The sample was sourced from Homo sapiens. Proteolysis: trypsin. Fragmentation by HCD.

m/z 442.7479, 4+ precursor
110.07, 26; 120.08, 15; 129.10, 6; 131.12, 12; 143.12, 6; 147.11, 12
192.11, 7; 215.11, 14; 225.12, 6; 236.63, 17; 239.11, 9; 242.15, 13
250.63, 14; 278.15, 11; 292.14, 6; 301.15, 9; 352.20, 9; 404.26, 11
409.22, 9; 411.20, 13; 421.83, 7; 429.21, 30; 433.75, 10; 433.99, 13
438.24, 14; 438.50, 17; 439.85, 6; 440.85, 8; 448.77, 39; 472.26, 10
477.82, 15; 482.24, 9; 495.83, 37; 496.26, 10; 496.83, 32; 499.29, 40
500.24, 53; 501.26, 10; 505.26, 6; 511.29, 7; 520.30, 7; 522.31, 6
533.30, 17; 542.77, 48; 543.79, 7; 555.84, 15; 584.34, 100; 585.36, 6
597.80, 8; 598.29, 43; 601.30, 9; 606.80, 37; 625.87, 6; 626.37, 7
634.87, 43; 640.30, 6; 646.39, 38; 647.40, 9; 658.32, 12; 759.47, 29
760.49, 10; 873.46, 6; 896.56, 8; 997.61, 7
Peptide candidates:
1. (+42.01)-ERTATGLTHIIETRK - 99%
PTMs: acetylation on the N-terminus | Chemical formula: C75H130N24O25 | Calculated mass: 1766.9639 Da | Precursor mass error: -0.8 ppm | Explained intensity: 59% | Cleavages seen: 11 of 14
Peak labels:
110.07: imm H
129.10: y1-H2O
147.11: y1
215.11: b3 2+
239.11: internal TH
250.63: b4 2+
292.14: b5-H2O 2+
301.15: b5 2+
352.20: internal LTH
404.26: y3
409.22: internal GLTH
411.20: b3-H2O
429.21: b3
438.24: p-H2O 4+
438.50: p-NH3 4+
448.77: y7 2+
482.24: b4-H2O
496.26: b9-H2O 2+
499.29: y8 2+
500.24: b4
505.26: b9 2+
533.30: y4
555.84: y9 2+
584.34: y10 2+
601.30: b5
625.87: y11-H2O 2+
626.37: y11-H2O 2+ isotope
634.87: y11 2+
640.30: b6-H2O
646.39: y5
658.32: b6
759.47: y6